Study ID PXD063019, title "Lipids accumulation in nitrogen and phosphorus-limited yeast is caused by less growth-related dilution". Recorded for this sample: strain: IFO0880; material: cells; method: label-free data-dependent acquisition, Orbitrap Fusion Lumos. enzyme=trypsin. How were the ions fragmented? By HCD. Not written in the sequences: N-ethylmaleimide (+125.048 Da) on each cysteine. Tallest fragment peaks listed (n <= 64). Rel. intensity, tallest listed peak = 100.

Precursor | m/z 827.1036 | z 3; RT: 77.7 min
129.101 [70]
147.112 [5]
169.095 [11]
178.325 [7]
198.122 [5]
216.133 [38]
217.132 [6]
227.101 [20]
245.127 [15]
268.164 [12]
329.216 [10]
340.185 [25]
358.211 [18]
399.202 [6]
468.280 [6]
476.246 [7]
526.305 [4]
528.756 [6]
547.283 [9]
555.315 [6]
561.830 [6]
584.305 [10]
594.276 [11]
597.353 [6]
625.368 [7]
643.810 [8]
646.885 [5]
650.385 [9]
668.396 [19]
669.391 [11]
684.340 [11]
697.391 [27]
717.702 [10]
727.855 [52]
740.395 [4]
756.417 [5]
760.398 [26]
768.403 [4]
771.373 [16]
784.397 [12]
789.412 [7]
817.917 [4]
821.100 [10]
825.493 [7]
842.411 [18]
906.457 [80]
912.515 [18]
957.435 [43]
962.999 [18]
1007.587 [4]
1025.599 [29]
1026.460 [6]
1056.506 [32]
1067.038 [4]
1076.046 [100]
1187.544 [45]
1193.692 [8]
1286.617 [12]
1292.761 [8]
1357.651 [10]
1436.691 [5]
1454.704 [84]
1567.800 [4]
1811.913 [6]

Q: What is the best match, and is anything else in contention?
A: ISKPELPFLPAVMVDASHANSQK 99%

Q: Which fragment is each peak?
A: 129.101 y1-H2O; 147.112 y1; 169.095 PA internal; 198.122 SK-H2O internal; 216.133 SK internal; 217.132 PF-CO internal; 227.101 PE internal; 245.127 PF internal; 268.164 PAV internal; 329.216 b3; 340.185 PEL internal; 358.211 LPF internal; 399.202 PAVM internal; 468.280 KPEL internal; 476.246 y4; 526.305 PFLPA internal; 528.756 y10²⁺; 547.283 y5; 555.315 b5; 561.830 b10²⁺; 584.305 PELPF internal; 594.276 y11²⁺; 597.353 b11²⁺; 625.368 PFLPAV internal; 643.810 y12²⁺; 646.885 b12²⁺; 650.385 b6-H2O; 668.396 b6; 684.340 y6; 697.391 PELPFL internal; 717.702 y20³⁺; 727.855 y14²⁺; 760.398 y21³⁺; 771.373 y7; 784.397 y15²⁺; 789.412 y22³⁺; 821.100 precursor-H2O³⁺; 842.411 y8; 906.457 y17²⁺; 912.515 b8; 957.435 y9; 962.999 y18²⁺; 1007.587 b9-H2O; 1025.599 b9; 1056.506 y10; 1067.038 y20-H2O²⁺; 1076.046 y20²⁺; 1187.544 y11; 1193.692 b11; 1286.617 y12; 1292.761 b12; 1357.651 y13; 1436.691 y14-H2O; 1454.704 y14; 1567.800 y15; 1811.913 y17